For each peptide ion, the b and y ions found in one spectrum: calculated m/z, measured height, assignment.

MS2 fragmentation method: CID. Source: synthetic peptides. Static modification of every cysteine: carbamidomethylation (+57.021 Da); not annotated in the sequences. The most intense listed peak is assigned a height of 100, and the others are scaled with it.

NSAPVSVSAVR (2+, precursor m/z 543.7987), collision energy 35
(202.082, 18.0) b2, (273.119, 23.0) b3, (274.187, 3.0) y2, (345.224, 3.0) y3, (407.743, 17.0) y8 2+
(432.257, 6.0) y4, (443.261, 13.0) y9 2+, (469.241, 3.0) b5, (486.777, 2.0) y10 2+, (531.325, 3.0) y5
(618.357, 5.0) y6, (655.341, 3.0) b7, (717.425, 1.0) y7, (742.373, 1.0) b8, (814.478, 100.0) y8
(885.515, 11.0) y9, (912.479, 2.0) b10

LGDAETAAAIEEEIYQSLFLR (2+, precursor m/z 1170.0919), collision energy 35
(357.177, 2.0) b4, (435.271, 19.0) y3, (486.219, 7.0) b5, (548.355, 14.0) y4, (587.267, 4.0) b6
(635.388, 41.0) y5, (649.343, 2.0) y10 2+, (658.304, 9.0) b7, (729.341, 13.0) b8, (763.446, 33.0) y6
(770.406, 2.0) y12 2+, (800.378, 31.0) b9, (841.443, 3.0) y14 2+, (876.962, 6.0) y15 2+, (913.463, 27.0) b10
(926.509, 81.0) y7, (927.486, 50.0) y16 2+, (992.007, 7.0) y17 2+, (1027.526, 4.0) y18 2+, (1039.594, 54.0) y8
(1042.505, 18.0) b11, (1085.039, 9.0) y19 2+, (1113.550, 11.0) y20 2+, (1297.679, 44.0) y10, (1300.590, 17.0) b13
(1413.674, 22.0) b14, (1426.721, 100.0) y11, (1539.805, 57.0) y12, (1576.738, 12.0) b15, (1610.842, 46.0) y13
(1681.880, 25.0) y14, (1704.796, 12.0) b16, (1752.917, 11.0) y15, (1791.828, 6.0) b17, (1853.964, 10.0) y16
(1904.912, 7.0) b18, (1983.007, 1.0) y17

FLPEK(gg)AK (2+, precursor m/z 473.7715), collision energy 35
(261.160, 22.0) b2, (343.695, 100.0) y5 2+, (400.237, 1.0) y6 2+, (460.288, 2.0) y3, (589.330, 2.0) y4
(686.383, 78.0) y5

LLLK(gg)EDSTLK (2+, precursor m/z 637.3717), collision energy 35
(227.175, 13.0) b2, (260.197, 7.0) y2, (282.155, 1.0) y5 2+, (340.259, 6.0) b3, (346.677, 2.0) y6 2+
(356.224, 8.0) b5 2+, (361.245, 6.0) y3, (448.277, 15.0) y4, (457.253, 5.0) b7 2+, (467.746, 12.0) y7 2+
(507.777, 14.0) b8 2+, (524.288, 82.0) y8 2+, (563.304, 22.0) y5, (564.319, 11.0) b9 2+, (580.830, 100.0) y9 2+
(582.397, 27.0) b4, (692.346, 36.0) y6, (711.440, 10.0) b5, (826.467, 15.0) b6, (913.499, 5.0) b7
(934.484, 31.0) y7, (1014.547, 9.0) b8, (1047.568, 27.0) y8, (1127.631, 14.0) b9, (1160.652, 3.0) y9

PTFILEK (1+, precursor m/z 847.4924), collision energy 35
(276.155, 3.0) y2, (346.176, 31.0) b3, (389.239, 27.0) y3, (459.260, 82.0) b4, (502.324, 19.0) y4
(572.344, 60.0) b5, (649.392, 23.0) y5, (701.387, 100.0) b6, (750.440, 6.0) y6

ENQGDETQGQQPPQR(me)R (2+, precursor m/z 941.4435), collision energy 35
(490.773, 2.0) y8 2+, (605.326, 20.0) y10 2+, (667.400, 8.0) y5, (669.847, 100.0) y11 2+, (727.361, 3.0) y12 2+
(755.871, 7.0) y13 2+, (795.458, 1.0) y6, (819.901, 2.0) y14 2+, (876.922, 34.0) y15 2+, (902.349, 2.0) b8
(923.517, 36.0) y7, (980.538, 2.0) y8, (1215.487, 3.0) b11, (1707.768, 4.0) b15

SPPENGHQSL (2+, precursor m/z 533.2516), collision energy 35
(185.092, 17.0) b2, (219.134, 5.0) y2, (282.145, 2.0) b3, (347.193, 5.0) y3, (411.187, 9.0) b4
(424.188, 23.0) b8 2+, (441.209, 84.0) y8 2+, (467.704, 28.0) b9 2+, (484.251, 3.0) y4, (489.736, 44.0) y9 2+
(525.230, 45.0) b5, (541.273, 4.0) y5, (655.316, 10.0) y6, (719.311, 7.0) b7, (784.358, 6.0) y7
(847.369, 6.0) b8, (881.411, 100.0) y8

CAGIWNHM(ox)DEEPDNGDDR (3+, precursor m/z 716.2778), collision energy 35
(232.075, 6.0) b2, (289.096, 18.0) b3, (290.146, 15.0) y2, (394.662, 38.0) y7 2+, (402.181, 11.0) b4
(405.173, 3.0) y3, (420.185, 2.0) b7 2+, (462.194, 8.0) y4, (493.702, 3.0) b8 2+, (523.705, 3.0) y9 2+
(551.216, 11.0) b9 2+, (576.237, 25.0) y5, (581.218, 1.0) y10 2+, (588.260, 4.0) b5, (615.737, 16.0) b10 2+
(654.736, 6.0) y11 2+, (680.258, 70.0) b11 2+, (691.264, 14.0) y6, (702.303, 8.0) b6, (723.265, 2.0) y12 2+
(728.785, 1.0) b12 2+, (780.287, 18.0) y13 2+, (786.298, 11.0) b13 2+, (788.317, 100.0) y7, (839.362, 4.0) b7
(843.320, 4.0) b14 2+, (871.830, 5.0) b15 2+, (873.326, 78.0) y14 2+, (917.360, 15.0) y8, (929.868, 21.0) y15 2+
(958.379, 89.0) y16 2+, (986.397, 7.0) b8, (993.898, 2.0) y17 2+, (1046.402, 5.0) y9, (1101.424, 2.0) b9
(1161.429, 5.0) y10, (1230.467, 7.0) b10, (1359.509, 19.0) b11, (1456.562, 1.0) b12

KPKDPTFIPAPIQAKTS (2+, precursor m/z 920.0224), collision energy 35
(335.193, 3.0) y3, (354.250, 4.0) b3, (406.230, 4.0) y4, (469.277, 30.0) b4, (534.288, 5.0) y5
(548.313, 1.0) b10 2+, (596.840, 2.0) b11 2+, (653.382, 2.0) b12 2+, (667.377, 2.0) b6, (685.888, 3.0) y13 2+
(717.411, 7.0) b13 2+, (744.425, 38.0) y7, (752.930, 33.0) b14 2+, (807.448, 59.0) y15 2+, (814.446, 20.0) b7
(815.462, 11.0) y8, (816.977, 65.0) b15 2+, (855.975, 31.0) y16 2+, (867.501, 35.0) b16 2+, (912.515, 7.0) y9
(927.530, 49.0) b8, (1024.583, 3.0) b9, (1025.599, 23.0) y10, (1095.620, 38.0) b10, (1172.667, 4.0) y11
(1192.672, 1.0) b11, (1273.715, 2.0) y12, (1305.757, 20.0) b12, (1370.768, 100.0) y13, (1433.815, 14.0) b13
(1485.795, 21.0) y14, (1504.852, 11.0) b14, (1613.890, 6.0) y15

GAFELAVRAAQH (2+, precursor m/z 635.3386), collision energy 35
(276.134, 5.0) b3, (284.135, 4.0) y2, (341.193, 1.0) y6 2+, (355.172, 5.0) y3, (376.712, 4.0) y7 2+
(405.177, 9.0) b4, (422.737, 3.0) b8 2+, (426.210, 10.0) y4, (433.254, 9.0) y8 2+, (458.256, 5.0) b9 2+
(493.775, 4.0) b10 2+, (497.775, 8.0) y9 2+, (518.261, 7.0) b5, (557.804, 4.0) b11 2+, (571.309, 37.0) y10 2+
(582.311, 40.0) y5, (589.298, 15.0) b6, (606.828, 20.0) y11 2+, (681.379, 41.0) y6, (688.366, 7.0) b7
(752.416, 66.0) y7, (844.468, 24.0) b8, (865.500, 34.0) y8, (915.505, 14.0) b9, (986.542, 45.0) b10
(994.543, 10.0) y9, (1114.600, 100.0) b11

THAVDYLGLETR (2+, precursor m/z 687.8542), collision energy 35
(239.114, 29.0) b2, (276.167, 11.0) y2, (310.151, 29.0) b3, (405.209, 7.0) y3, (409.219, 13.0) b4
(518.293, 5.0) y4, (524.246, 16.0) b5, (575.315, 35.0) y5, (637.330, 13.0) y11 2+, (800.394, 23.0) b7
(851.462, 31.0) y7, (857.415, 5.0) b8, (966.489, 50.0) y8, (970.499, 8.0) b9, (1065.557, 49.0) y9
(1099.542, 10.0) b10, (1136.595, 100.0) y10, (1200.589, 2.0) b11

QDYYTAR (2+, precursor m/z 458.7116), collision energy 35
(175.119, 5.6) y1, (244.093, 11.1) b2, (246.156, 33.3) y2, (337.169, 11.1) y5 2+, (347.204, 100.0) y3
(510.267, 44.4) y4, (673.330, 22.2) y5

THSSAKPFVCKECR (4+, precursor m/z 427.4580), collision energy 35
(175.119, 3.0) y1, (239.114, 24.0) b2, (296.647, 2.0) y4 2+, (306.659, 3.0) b6 2+, (326.146, 4.0) b3
(335.150, 19.0) y2, (355.185, 2.0) b7 2+, (365.841, 100.0) y8 3+, (372.515, 1.0) b10 3+, (376.663, 9.0) y5 2+
(408.539, 21.0) y9 3+, (413.178, 7.0) b4, (415.213, 8.0) b11 3+, (432.218, 2.0) y10 3+, (458.227, 4.0) b12 3+
(461.229, 12.0) y11 3+, (464.192, 12.0) y3, (478.253, 7.0) b9 2+, (484.215, 26.0) b5, (490.239, 94.0) y12 3+
(499.731, 18.0) y7 2+, (511.571, 2.0) b13 3+, (535.926, 18.0) y13 3+, (548.257, 97.0) y8 2+, (558.269, 3.0) b10 2+
(592.287, 10.0) y4, (612.310, 10.0) b6, (622.316, 1.0) b11 2+, (647.823, 3.0) y10 2+, (691.339, 1.0) y11 2+
(752.318, 4.0) y5, (851.386, 2.0) y6